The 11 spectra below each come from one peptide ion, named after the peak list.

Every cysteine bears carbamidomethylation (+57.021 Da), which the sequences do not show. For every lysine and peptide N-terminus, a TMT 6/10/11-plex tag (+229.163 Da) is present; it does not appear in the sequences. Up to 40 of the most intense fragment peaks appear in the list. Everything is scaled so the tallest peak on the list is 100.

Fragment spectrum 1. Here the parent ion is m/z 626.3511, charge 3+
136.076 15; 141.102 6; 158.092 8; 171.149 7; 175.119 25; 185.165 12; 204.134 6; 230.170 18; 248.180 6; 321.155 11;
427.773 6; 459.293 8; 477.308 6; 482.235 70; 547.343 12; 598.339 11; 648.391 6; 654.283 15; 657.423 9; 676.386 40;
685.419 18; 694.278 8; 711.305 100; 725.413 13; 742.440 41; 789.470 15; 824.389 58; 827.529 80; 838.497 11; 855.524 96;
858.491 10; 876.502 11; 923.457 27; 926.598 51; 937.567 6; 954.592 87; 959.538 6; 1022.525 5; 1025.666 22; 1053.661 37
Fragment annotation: 175.119: y_1+, 482.235: y_4+, 654.283: y_6+, 711.305: y_7+, 824.389: y_8+, 923.457: y_9+, 1022.525: y_10+, 685.419: b_4+, 742.440: b_5+, 855.524: b_6+, 954.592: b_7+, 1053.661: b_8+, 158.092: y_1-NH3+, 321.155: y_2-NH3+, 694.278: y_7-NH3+, 725.413: b_5-NH3+, 838.497: b_6-NH3+, 937.567: b_7-NH3+, 657.423: a_4+, 827.529: a_6+, 926.598: a_7+, 1025.666: a_8+, 136.076: immonium Y, 230.170: cleaved tag
Best candidate: RGIEGLVVIGGDGSYR, firm, 99%
Modified residues: only the fixed ones
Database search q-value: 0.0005
Stretches of unproven order: R1-E4, G11-D12, G13-Y15

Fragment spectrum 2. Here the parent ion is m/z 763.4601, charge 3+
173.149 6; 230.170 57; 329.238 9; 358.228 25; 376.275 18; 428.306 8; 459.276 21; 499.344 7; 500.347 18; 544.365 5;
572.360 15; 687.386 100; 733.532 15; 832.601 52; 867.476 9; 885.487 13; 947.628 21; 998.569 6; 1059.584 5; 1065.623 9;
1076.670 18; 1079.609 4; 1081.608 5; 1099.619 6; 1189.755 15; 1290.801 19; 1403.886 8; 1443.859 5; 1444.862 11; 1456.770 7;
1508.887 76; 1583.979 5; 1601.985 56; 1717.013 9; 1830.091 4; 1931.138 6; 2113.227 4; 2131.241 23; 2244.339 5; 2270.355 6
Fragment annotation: 376.275: y_1+, 733.532: y_2+, 832.601: y_3+, 947.628: y_4+, 1076.670: y_5+, 1189.755: y_6+, 1290.801: y_7+, 1403.886: y_8+, 1601.985: y_10+, 1717.013: y_11+, 1830.091: y_12+, 1931.138: y_13+, 358.228: b_1+, 459.276: b_2+, 572.360: b_3+, 687.386: b_4+, 885.487: b_6+, 998.569: b_7+, 1099.619: b_8+, 1456.770: b_11+, 1583.979: y_10-H2O+, 867.476: b_6-H2O+, 1081.608: b_8-H2O+, 544.365: a_3+, 230.170: cleaved tag
Best candidate: QTIDPTLTLEDVKK, firm, 99%
Modified residues: only the fixed ones
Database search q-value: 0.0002
Stretches of unproven order: P5-T6

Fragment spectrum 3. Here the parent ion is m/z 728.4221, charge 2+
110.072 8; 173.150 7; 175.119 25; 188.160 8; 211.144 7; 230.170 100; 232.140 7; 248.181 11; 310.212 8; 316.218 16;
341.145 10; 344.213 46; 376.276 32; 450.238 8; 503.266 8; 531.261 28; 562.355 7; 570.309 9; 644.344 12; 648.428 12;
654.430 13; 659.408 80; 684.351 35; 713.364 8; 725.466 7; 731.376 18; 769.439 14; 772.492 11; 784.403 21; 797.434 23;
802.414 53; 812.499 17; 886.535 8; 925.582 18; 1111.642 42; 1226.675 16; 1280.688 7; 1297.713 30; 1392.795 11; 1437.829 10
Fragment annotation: 175.119: y_1+, 232.140: y_2+, 654.430: y_6+, 725.466: y_7+, 812.499: y_8+, 925.582: y_9+, 531.261: b_3+, 644.344: b_4+, 731.376: b_5+, 802.414: b_6+, 713.364: b_5-H2O+, 784.403: b_6-H2O+, 503.266: a_3+, 310.212: int(PIV), 230.170: cleaved tag
Best candidate: DGEISAPIVIGR, firm, 99%
Modified residues: only the fixed ones
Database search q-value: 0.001
Stretches of unproven order: D1-E3, P7-I10

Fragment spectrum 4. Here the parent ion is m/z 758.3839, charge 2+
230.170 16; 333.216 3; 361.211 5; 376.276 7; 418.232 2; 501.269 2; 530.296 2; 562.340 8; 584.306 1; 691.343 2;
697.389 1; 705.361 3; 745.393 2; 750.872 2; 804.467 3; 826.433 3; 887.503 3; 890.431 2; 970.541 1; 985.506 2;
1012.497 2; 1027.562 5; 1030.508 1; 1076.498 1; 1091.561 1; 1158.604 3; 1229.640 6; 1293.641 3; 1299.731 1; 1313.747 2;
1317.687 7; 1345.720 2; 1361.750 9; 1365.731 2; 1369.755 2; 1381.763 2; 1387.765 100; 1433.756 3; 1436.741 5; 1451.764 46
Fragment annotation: 376.276: y_1+, 562.340: y_3+, 804.467: y_5+, 361.211: b_1+, 418.232: b_2+, 887.503: y_6-CH4SO+, 1091.561: y_8-CH4SO+, 501.269: b_3-CH4SO+, 890.431: b_6-CH4SO+, 1076.498: b_8-CH4SO+, 333.216: a_1+, 230.170: cleaved tag
Best candidate: MGM[+15.9949]M[+15.9949]LEGEK, good, 90%
Modified residues: oxidation on M3 and oxidation on M4
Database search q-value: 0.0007
Stretches of unproven order: L5-E6, G7-E8

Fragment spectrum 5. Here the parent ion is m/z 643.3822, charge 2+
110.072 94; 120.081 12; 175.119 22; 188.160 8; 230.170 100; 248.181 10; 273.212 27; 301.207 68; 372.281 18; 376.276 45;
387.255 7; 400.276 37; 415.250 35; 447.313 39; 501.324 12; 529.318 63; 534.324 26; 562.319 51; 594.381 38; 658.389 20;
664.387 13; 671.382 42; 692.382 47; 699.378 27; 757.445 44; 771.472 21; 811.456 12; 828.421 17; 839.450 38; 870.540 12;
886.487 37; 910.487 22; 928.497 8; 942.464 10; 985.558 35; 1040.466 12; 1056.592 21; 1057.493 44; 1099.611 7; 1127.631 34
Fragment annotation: 376.276: y_1+, 447.313: y_2+, 594.381: y_3+, 757.445: y_4+, 886.487: y_5+, 985.558: y_6+, 301.207: b_1+, 400.276: b_2+, 529.318: b_3+, 692.382: b_4+, 839.450: b_5+, 910.487: b_6+, 273.212: a_1+, 372.281: a_2+, 501.324: a_3+, 664.387: a_4+, 811.456: a_5+, 120.081: immonium F, 230.170: cleaved tag
Best candidate: AVEYFAK, firm, 99%
Modified residues: only the fixed ones
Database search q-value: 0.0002
Stretches of unproven order: none

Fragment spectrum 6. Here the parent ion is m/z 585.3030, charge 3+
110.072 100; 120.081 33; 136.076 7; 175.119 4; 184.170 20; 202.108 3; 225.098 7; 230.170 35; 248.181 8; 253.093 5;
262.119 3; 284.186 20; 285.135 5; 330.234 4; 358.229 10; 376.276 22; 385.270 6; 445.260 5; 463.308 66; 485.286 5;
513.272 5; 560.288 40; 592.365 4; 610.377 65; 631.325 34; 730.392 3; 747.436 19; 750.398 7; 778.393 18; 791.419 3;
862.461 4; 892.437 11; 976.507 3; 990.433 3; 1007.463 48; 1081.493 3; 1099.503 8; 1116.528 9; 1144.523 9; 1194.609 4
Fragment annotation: 376.276: y_1+, 463.308: y_2+, 610.377: y_3+, 747.436: y_4+, 862.461: y_5+, 976.507: y_6+, 1194.609: y_8+, 358.229: b_1+, 445.260: b_2+, 560.288: b_3+, 631.325: b_4+, 778.393: b_5+, 892.437: b_6+, 1007.463: b_7+, 1144.523: b_8+, 592.365: y_3-H2O+, 990.433: b_7-NH3+, 330.234: a_1+, 750.398: a_5+, 1116.528: a_8+, 225.098: int(DH-CO), 253.093: int(DH), 262.119: int(FN), 285.135: int(HF), 110.072: immonium H, 120.081: immonium F, 230.170: cleaved tag
Best candidate: QSDAFNDHFSK, firm, 99%
Modified residues: only the fixed ones
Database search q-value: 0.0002
Stretches of unproven order: none

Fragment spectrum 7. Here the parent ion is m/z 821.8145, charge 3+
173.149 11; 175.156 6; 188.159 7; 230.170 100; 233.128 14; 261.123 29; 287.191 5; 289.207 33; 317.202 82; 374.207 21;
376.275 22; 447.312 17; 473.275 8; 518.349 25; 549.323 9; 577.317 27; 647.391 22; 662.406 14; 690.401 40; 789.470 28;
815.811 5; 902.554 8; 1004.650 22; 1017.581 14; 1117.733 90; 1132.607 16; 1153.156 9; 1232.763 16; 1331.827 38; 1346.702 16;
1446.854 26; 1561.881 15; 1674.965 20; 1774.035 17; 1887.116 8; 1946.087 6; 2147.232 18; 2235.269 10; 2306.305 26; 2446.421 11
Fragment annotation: 376.275: y_1+, 447.312: y_2+, 518.349: y_3+, 647.391: y_4+, 1004.650: y_5+, 1117.733: y_6+, 1232.763: y_7+, 1331.827: y_8+, 1446.854: y_9+, 1561.881: y_10+, 1674.965: y_11+, 1774.035: y_12+, 1887.116: y_13+, 2147.232: y_15+, 317.202: b_1+, 577.317: b_3+, 690.401: b_4+, 789.470: b_5+, 902.554: b_6+, 1017.581: b_7+, 1132.607: b_8+, 1346.702: b_10+, 1946.087: b_13+, 289.207: a_1+, 549.323: a_3+, 662.406: a_4+, 815.811: precursor-H2O+++, 233.128: int(PY-CO), 261.123: int(PY), 374.207: int(PYI), 473.275: int(PYIV), 230.170: cleaved tag
Best candidate: SPYIVLDDVDIKEAAK, firm, 99%
Modified residues: only the fixed ones
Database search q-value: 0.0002
Stretches of unproven order: P2-Y3

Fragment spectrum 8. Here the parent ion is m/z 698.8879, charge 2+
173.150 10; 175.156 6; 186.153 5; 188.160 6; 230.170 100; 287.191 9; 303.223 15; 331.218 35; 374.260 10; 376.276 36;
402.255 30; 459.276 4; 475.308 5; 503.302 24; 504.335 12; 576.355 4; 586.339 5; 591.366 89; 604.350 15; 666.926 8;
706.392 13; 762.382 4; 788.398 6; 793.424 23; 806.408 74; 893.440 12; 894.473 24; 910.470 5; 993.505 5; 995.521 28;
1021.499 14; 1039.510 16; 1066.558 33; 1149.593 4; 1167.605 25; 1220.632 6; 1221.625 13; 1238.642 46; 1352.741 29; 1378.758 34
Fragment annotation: 376.276: y_1+, 504.335: y_2+, 591.366: y_3+, 706.392: y_4+, 793.424: y_5+, 894.473: y_6+, 995.521: y_7+, 1066.558: y_8+, 331.218: b_1+, 402.255: b_2+, 503.302: b_3+, 604.350: b_4+, 806.408: b_6+, 893.440: b_7+, 1021.499: b_8+, 586.339: b_4-H2O+, 788.398: b_6-H2O+, 303.223: a_1+, 374.260: a_2+, 475.308: a_3+, 576.355: a_4+, 993.505: a_8+, 230.170: cleaved tag
Best candidate: TATTSDSQK, firm, 99%
Modified residues: only the fixed ones
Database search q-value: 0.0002
Stretches of unproven order: none

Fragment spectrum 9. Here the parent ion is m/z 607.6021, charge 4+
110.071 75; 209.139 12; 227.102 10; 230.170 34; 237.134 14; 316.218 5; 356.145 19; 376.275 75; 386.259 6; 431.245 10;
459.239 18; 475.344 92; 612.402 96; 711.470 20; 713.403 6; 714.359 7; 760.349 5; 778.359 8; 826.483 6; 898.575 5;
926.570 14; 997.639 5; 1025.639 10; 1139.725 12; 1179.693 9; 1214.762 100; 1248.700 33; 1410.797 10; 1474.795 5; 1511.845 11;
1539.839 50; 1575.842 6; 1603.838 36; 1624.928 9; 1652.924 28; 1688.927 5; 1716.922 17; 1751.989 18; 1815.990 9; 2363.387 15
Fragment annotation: 376.275: y_1+, 475.344: y_2+, 612.402: y_3+, 711.470: y_4+, 1179.693: y_8+, 459.239: b_2+, 778.359: b_5+, 1248.700: b_7+, 1474.795: b_9+, 1603.838: b_10+, 1716.922: b_11+, 1815.990: b_12+, 714.359: b_5-CH4SO+, 760.349: b_5-H2O+, 1410.797: b_9-CH4SO+, 1539.839: b_10-CH4SO+, 1652.924: b_11-CH4SO+, 1751.989: b_12-CH4SO+, 316.218: a_1+, 431.245: a_2+, 1575.842: a_10+, 1688.927: a_11+, 209.139: int(VH-CO), 227.102: int(PE), 237.134: int(VH), 356.145: int(PEE), 713.403: int(KPEE), 110.071: immonium H, 230.170: cleaved tag
Best candidate: NDM[+15.9949]ATIKPEEIVHVK, firm, 99%
Modified residues: oxidation on M3
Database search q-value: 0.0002
Stretches of unproven order: N1-D2, M3-T5, I6-K7, P8-E9

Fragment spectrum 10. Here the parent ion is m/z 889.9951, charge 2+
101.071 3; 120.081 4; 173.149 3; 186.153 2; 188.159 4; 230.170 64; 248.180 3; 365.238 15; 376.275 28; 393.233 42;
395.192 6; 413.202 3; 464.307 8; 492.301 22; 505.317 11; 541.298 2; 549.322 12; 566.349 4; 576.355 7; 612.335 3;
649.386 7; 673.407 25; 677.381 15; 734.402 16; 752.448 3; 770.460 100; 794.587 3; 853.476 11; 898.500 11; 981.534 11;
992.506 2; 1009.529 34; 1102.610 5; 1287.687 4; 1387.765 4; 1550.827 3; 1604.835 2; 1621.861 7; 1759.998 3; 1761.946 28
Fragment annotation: 376.275: y_1+, 505.317: y_2+, 576.355: y_3+, 673.407: y_4+, 770.460: y_5+, 1102.610: y_8+, 1287.687: y_10+, 393.233: b_1+, 492.301: b_2+, 549.322: b_3+, 677.381: b_4+, 734.402: b_5+, 1009.529: b_7+, 752.448: y_5-H2O+, 992.506: b_7-NH3+, 365.238: a_1+, 464.307: a_2+, 649.386: a_4+, 981.534: a_7+, 395.192: int(PPAE), 101.071: immonium Q, 120.081: immonium F, 230.170: cleaved tag
Best candidate: YVGQGFQPPAEK, firm, 99%
Modified residues: only the fixed ones
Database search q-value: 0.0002
Stretches of unproven order: F6-Q7

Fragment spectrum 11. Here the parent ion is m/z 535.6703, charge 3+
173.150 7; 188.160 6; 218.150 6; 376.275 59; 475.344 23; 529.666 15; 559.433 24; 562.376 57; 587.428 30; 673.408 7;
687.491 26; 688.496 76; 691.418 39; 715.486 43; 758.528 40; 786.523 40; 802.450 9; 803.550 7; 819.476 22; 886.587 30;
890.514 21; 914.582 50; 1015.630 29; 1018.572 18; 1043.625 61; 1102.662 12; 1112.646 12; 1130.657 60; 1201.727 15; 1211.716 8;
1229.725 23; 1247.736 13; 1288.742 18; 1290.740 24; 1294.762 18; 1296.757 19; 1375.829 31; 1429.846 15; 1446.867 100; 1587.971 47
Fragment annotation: 376.275: y_1+, 475.344: y_2+, 562.376: y_3+, 691.418: y_4+, 819.476: y_5+, 890.514: y_6+, 1018.572: y_7+, 587.428: b_1+, 715.486: b_2+, 786.523: b_3+, 914.582: b_4+, 1043.625: b_5+, 1130.657: b_6+, 1229.725: b_7+, 673.408: y_4-H2O+, 802.450: y_5-NH3+, 1112.646: b_6-H2O+, 1211.716: b_7-H2O+, 559.433: a_1+, 687.491: a_2+, 758.528: a_3+, 886.587: a_4+, 1015.630: a_5+, 1102.662: a_6+, 1201.727: a_7+, 529.666: precursor-H2O+++
Best candidate: KQAQESVK, firm, 99%
Modified residues: only the fixed ones
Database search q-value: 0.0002
Stretches of unproven order: none

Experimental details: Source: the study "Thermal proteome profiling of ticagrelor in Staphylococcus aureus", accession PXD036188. Organism(s): Staphylococcus aureus. Protease: trypsin. Measured on Q Exactive.